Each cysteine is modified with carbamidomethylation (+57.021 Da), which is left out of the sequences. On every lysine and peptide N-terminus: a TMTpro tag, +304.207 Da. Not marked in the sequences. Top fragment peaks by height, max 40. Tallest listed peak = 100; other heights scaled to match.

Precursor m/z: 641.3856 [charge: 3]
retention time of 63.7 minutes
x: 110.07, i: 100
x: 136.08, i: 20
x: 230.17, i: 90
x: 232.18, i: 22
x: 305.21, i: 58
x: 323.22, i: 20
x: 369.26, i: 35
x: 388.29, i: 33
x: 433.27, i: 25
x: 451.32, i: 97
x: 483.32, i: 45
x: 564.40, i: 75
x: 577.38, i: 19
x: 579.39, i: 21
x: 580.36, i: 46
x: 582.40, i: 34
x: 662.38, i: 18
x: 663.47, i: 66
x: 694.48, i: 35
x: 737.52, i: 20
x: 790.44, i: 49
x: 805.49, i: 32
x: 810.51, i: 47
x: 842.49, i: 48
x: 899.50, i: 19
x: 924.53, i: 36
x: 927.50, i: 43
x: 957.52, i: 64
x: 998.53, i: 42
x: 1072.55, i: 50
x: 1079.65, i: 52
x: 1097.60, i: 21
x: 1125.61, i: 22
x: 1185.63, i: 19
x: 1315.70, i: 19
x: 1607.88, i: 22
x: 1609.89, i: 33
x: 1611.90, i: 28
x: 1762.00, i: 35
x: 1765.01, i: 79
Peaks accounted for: y1+ at 451.32; y5+ at 957.52; tag ion at 305.21; y6+ at 1072.55; y4+ at 842.49; y2+ at 580.36; b3++ at 483.32; b1++ at 369.26; b1+ at 737.52; Y immonium at 136.08; y7+ at 1185.63
Best match: KIN(+0.98)DYVEK
Posterior probability: 99%
Chemical formula: C69[13C]21H147N13[15N]6O25
Precursor error: +0.4 ppm
Explained intensity: 31%
Bond coverage: 6 of 7
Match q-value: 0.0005
Precursor neutral mass: 1921.135 Da

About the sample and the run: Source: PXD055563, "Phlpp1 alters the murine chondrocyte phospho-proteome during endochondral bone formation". Taxonomy: Mus musculus. Digestion protease: trypsin. The data come from Orbitrap Fusion Lumos.